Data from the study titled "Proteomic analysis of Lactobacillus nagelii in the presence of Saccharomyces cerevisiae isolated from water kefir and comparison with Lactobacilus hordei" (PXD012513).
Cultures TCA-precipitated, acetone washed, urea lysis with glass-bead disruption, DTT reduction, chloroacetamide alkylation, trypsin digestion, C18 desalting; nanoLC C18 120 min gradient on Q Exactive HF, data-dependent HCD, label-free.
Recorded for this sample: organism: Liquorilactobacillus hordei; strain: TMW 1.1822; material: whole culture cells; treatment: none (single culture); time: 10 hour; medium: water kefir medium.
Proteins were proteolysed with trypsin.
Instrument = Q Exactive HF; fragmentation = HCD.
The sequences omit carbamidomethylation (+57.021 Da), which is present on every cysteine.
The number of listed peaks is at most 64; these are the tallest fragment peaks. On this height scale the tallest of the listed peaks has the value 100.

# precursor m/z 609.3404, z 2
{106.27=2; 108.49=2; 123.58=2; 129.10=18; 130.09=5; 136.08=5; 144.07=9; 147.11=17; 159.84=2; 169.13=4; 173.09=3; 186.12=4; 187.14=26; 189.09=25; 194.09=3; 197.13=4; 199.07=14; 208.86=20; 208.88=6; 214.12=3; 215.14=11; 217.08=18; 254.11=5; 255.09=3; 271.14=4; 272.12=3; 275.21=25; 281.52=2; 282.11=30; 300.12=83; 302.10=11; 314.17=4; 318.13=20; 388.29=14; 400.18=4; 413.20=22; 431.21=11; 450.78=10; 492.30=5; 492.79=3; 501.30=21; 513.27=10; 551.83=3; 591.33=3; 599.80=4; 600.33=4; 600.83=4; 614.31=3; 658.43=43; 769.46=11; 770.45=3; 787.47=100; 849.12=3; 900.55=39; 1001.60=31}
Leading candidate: DTTIEGNVIKK
Probability correct: 0.99
Modified residues: none; Formula: C52H92N14O19; Error: -0.1 ppm; Matched intensity: 80%; Bond coverage: 7 of 10; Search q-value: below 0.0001; Source protein: DhaL domain-containing protein (BSQ49_07610, A0A3S6QSD2); Location: 470-480
Fragment annotation: y1 = 147.11, y2 = 275.21, y3 = 388.29, y6 = 658.43, y7 = 787.47, y8 = 900.55, y8^2+ = 450.78, y9 = 1001.60, y9^2+ = 501.30, b2 = 217.08, b3 = 318.13, b4 = 431.21, y1-18 = 129.10, y1-17 = 130.09, y7-18 = 769.46, y7-17 = 770.45, y9-18^2+ = 492.30, y9-17^2+ = 492.79, b2-18 = 199.07, b3-18 = 300.12, b4-18 = 413.20, a2 = 189.09, prec-17^2+ = 600.83, internal NV-28 = 186.12, internal TI-28 = 187.14, internal TI-18 = 197.13, internal NV = 214.12, internal TI = 215.14, internal GNV = 271.14, internal EGNV = 400.18